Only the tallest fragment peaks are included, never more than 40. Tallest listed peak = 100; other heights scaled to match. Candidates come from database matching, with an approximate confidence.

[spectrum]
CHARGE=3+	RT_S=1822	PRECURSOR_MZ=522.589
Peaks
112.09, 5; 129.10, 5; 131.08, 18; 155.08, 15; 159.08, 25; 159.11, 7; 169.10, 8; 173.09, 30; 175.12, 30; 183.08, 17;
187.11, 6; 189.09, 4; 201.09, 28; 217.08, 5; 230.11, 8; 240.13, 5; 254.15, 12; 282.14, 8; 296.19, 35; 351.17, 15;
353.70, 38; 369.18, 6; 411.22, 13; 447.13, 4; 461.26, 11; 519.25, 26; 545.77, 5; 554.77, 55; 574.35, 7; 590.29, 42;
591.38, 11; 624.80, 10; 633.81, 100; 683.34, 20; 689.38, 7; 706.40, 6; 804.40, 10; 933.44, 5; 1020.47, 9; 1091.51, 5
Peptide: EAVSAASEDDIFRR
Match confidence: high, 99%
Could also be: none found
Mods: none
Calculated monoisotopic mass: 1564.7481 Da
Share of listed intensity explained: 92%
Cleavages seen: 9 of 13
Order not fixed by the main ion series: E1-A2, S7-E8, I11-R13
Fragment ions:
ion	m/z
y1	175.12
y4	591.38
y4²⁺	296.19
y5	706.40
y5²⁺	353.70
y6²⁺	411.22
y8²⁺	519.25
y9²⁺	554.77
y10²⁺	590.29
y11²⁺	633.81
y12²⁺	683.34
b2	201.09
y3-NH3	461.26
y4-NH3	574.35
y5-NH3	689.38
y6-NH3	804.40
y7-NH3	933.44
y8-NH3	1020.47
y9-NH3	1091.51
y9-H2O²⁺	545.77
y11-H2O²⁺	624.80
b2-H2O	183.08
b3-H2O	282.14
b4-H2O	369.18
a2	173.09
SA-CO internal	131.08
SA internal	159.08
VS-CO internal	159.11
VS-H2O internal	169.10
VS internal	187.11
SE-CO internal	189.09
SE internal	217.08
SAA internal	230.11
SEDD internal	447.13
imm(R-NH3)	112.09

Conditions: Sample conditions: run type: standard. MS/MS fragmentation: HCD. Sample: chemically synthesised peptides.